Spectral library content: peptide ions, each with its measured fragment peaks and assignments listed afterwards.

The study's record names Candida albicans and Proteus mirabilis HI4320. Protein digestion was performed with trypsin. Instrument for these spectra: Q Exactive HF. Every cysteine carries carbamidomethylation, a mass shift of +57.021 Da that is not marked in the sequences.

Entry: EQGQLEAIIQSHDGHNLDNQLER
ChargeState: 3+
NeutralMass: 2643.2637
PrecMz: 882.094
mzs: [129.07,129.10,141.07,147.08,169.06,175.12,185.13,186.09,195.08,197.13,201.09,212.10,214.15,223.07,225.10,225.12,240.10,242.15,243.13,254.15,258.11,262.15,296.13,297.12,299.17,314.14,314.17,340.13,382.21,397.18,408.15,410.20,417.24,425.18,426.17,427.25,430.24,476.21,485.18,521.24,538.27,539.26,543.32,581.27,657.37,659.35,774.37,786.41,887.46,888.44,888.92,899.50,980.49,1001.51,1002.49,1055.58,1138.55,1170.60,1195.59,1254.64,1310.61,1447.66,1534.69,1662.74]
intensities: [669,64,72,142,83,405,72,356,60,88,129,183,101,129,78,74,999,138,210,108,153,164,74,549,89,311,281,65,69,76,201,67,67,312,96,115,840,62,67,79,178,71,125,62,147,572,208,210,152,112,72,302,59,283,107,139,87,91,336,61,197,89,172,61]
label: [null,null,null,null,null,"y1","internal AI","internal QG",null,null,"internal EA",null,null,null,"internal SH","internal LE-H2O","b2-H2O",null,"internal LE",null,"b2",null,null,"b3-H2O",null,"internal QGQ","internal LEA","internal SHD",null,null,null,null,"y3","b4-H2O",null,"internal LEAI",null,null,null,null,"b5-H2O","b5-NH3",null,null,null,"y5","y6",null,"y7",null,null,null,"y17++","y8",null,null,"y9",null,"y10",null,"y11","y12","y13","y14"]
Certainty: near certain

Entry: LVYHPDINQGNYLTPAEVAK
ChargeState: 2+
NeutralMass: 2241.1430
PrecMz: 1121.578
mzs: [129.10,130.09,136.08,141.10,147.11,169.10,178.13,183.11,185.17,200.14,206.13,213.09,213.16,218.15,235.12,270.15,273.13,277.20,284.10,298.14,301.13,305.20,317.22,326.17,369.22,376.22,397.21,399.19,400.20,428.19,446.26,468.25,485.29,498.25,513.28,568.28,596.34,614.35,715.40,722.31,725.36,739.34,810.45,828.48,838.45,885.38,902.40,952.49,991.54,1058.56,1080.54,1081.53,1099.51,1116.52,1162.60,1251.62,1414.68,1415.68,1527.75,1610.78,1611.78,1628.80,1629.79,1729.89]
intensities: [201,127,348,131,200,310,309,59,123,57,123,97,220,352,99,112,463,109,96,724,313,159,309,55,165,60,394,151,82,121,161,199,494,67,424,81,57,999,262,71,170,79,103,64,134,76,103,107,62,60,72,77,62,58,71,128,91,97,102,82,105,58,64,148]
label: ["y1-H2O","y1-NH3","imm Y","internal PA-CO","y1","internal PA",null,null,"a2","y2-H2O",null,"internal PD","b2","y2","internal HP","internal TPA","internal YH-CO",null,null,"internal PAE","internal YH",null,"y3","internal PDI",null,"b3","internal PAEV","internal TPAE","internal VYH",null,"y4","internal PAEVA","a4",null,"b4","internal PDINQ","y6-H2O","y6","y7",null,"b6",null,"a7","y8","b7",null,null,"b8","y9",null,"b9",null,null,null,"y11","b11","b12","b12 iso1","b13","b14-H2O","b14-NH3","b14","b14 iso1","y16"]
Certainty: near certain

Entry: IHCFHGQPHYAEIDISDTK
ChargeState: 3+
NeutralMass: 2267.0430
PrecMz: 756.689
mzs: [129.10,130.09,136.06,136.08,138.07,147.11,155.09,166.06,175.12,178.13,195.09,201.09,201.12,207.13,213.12,223.16,229.12,230.15,234.12,235.12,248.16,251.15,260.20,285.13,286.10,298.10,302.84,323.14,359.27,363.19,364.15,371.19,381.18,399.19,411.18,427.15,429.20,445.17,450.22,469.23,470.21,498.26,501.21,512.31,519.21,558.25,563.30,598.26,630.25,678.33,679.34,692.36,767.30,769.34,791.41,826.37,880.38,881.39,991.49,1154.55,1388.67,1455.64,1597.59,2019.77]
intensities: [467,306,69,194,63,429,85,828,57,178,82,71,69,352,60,263,104,154,449,331,837,999,203,100,136,131,75,63,161,130,76,85,200,557,286,87,133,167,288,72,68,262,60,126,92,72,215,99,164,141,59,54,166,78,73,93,113,85,137,118,81,65,63,55]
label: ["y1-H2O","y1-NH3",null,"imm Y",null,"y1",null,null,null,null,"internal HG","internal AE","internal IS","internal PH-CO",null,"a2","internal ID","y2-H2O",null,"internal PH","y2","b2",null,"internal FH",null,"internal HC",null,"internal HGQ",null,"y3","internal YAE",null,null,null,"b3",null,"internal AEID","internal HCF","y4",null,null,null,"internal HYAE",null,null,"b4","y5","internal PHYAE",null,"y6",null,null,null,null,"y7",null,null,null,"y9","y10","y12",null,null,null]
Certainty: near certain

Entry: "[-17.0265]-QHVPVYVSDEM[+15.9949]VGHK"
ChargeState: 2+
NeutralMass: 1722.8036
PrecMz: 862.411
mzs: [129.10,136.08,147.11,166.06,167.09,169.13,175.12,176.08,195.09,197.13,216.39,221.10,235.14,249.10,261.13,263.14,266.16,284.14,284.17,296.20,306.16,320.17,323.19,341.19,348.12,348.17,358.16,360.19,431.26,440.26,445.22,459.26,479.15,516.29,523.30,544.28,545.29,587.30,634.33,652.34,661.32,716.34,751.38,768.37,790.37,798.51,831.36,854.40,892.53,918.40,937.42,953.47,1017.46,1018.49,1116.53,1138.53,1162.52,1180.53,1215.61,1294.64,1295.62,1312.66,1376.67,1377.65]
intensities: [21,34,14,15,15,198,10,42,26,141,21,297,40,999,11,17,25,14,37,11,16,84,11,56,17,306,17,96,23,30,33,31,11,34,37,45,13,20,12,21,16,21,12,12,13,20,13,50,12,60,12,45,29,10,51,14,12,26,12,15,11,90,44,27]
label: ["y1-H2O","imm Y","y1",null,"internal GH-CO","internal VP-CO",null,null,"internal GH","internal VP",null,"a2","internal VY-CO","b2",null,"internal VY","y2-H2O",null,"y2","internal VPV",null,"a3","y3-H2O","y3",null,"b3",null,"internal PVY",null,"y4","b4","internal VPVY","internal SDEM[+15.9949]","a5","y5-CH4SO","b5",null,"y5",null,"y6-CH4SO","internal PVYVSD","y6",null,null,null,null,"y7","y8-CH4SO",null,"y8",null,"y9-CH4SO","y9",null,"y10-CH4SO",null,"y10-H2O","y10","y11-CH4SO",null,null,"y12-CH4SO","y12",null]
Certainty: near certain

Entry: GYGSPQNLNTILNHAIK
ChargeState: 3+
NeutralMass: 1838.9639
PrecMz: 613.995
mzs: [120.08,125.77,129.10,130.09,136.08,136.09,147.11,183.11,185.13,193.10,198.12,200.14,209.10,216.10,216.69,221.09,226.12,228.14,278.11,340.16,365.14,365.19,404.36,436.23,458.20,468.29,508.50,549.30,582.34,695.42,808.50,909.55,923.54,1023.60,1191.09,1722.09,1829.50]
intensities: [175,36,48,58,999,58,84,52,52,812,62,161,74,41,79,259,181,69,110,106,39,48,43,95,51,66,43,60,74,73,66,45,59,70,42,38,46]
label: [null,null,"y1-H2O","y1-NH3","imm Y",null,"y1",null,"internal AI","a2","internal PQ-CO","internal NL-CO","internal HA","internal NT",null,"b2","internal PQ","internal NL","b3","internal PQN","b4","internal LNH",null,"internal LNHA",null,"y4",null,null,"y5","y6","y7","y8",null,"y9",null,null,null]
Certainty: near certain